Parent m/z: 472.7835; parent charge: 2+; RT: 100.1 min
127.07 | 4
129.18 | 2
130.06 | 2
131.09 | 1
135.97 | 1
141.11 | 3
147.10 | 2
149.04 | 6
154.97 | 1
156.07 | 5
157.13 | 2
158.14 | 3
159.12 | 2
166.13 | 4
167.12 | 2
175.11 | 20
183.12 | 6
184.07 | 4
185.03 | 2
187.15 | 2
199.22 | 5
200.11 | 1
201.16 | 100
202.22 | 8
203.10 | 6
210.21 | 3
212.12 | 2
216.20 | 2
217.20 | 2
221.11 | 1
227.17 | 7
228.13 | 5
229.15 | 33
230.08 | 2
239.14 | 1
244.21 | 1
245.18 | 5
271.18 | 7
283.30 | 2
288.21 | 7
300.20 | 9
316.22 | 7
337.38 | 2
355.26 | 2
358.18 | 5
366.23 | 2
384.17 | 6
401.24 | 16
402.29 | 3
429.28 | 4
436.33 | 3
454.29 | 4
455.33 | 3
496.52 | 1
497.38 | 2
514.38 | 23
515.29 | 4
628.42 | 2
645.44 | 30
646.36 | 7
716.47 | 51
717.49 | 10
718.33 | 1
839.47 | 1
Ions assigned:
* 201.16 = a2
* 716.47 = y6
* 229.15 = b2
* 645.44 = y5
* 514.38 = y4
* 175.11 = y1
* 401.24 = y3
* 717.49 = y6 M+1
* 300.20 = b3
* 288.21 = y2
* 646.36 = y5 M+1
* 271.18 = y2-NH3
* 515.29 = y4 M+1
* 402.29 = y3 M+1
* 158.14 = y1-NH3
Call: DLAMLLLR
Conf.: 99%
Intensity explained: 68%
Bonds covered: 6 of 7
From protein: Intracellular chorismate mutase (MSMEG_5536, A0R3N5)
Position in protein: 89-96
Organism: Mycolicibacterium smegmatis
Neutral mass: 943.552 Da

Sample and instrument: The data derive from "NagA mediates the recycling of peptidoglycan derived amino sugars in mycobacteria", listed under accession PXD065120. Sample: Mycolicibacterium smegmatis. Recorded for this sample: material: whole cells; medium: Middlebrook 7H9; time: mid-exponential phase (OD600 0.8); genotype: nagA deletion mutant. The protease used was trypsin. The mass spectrometer was Orbitrap Fusion. Expect fragment mass errors of up to 0.5 m/z.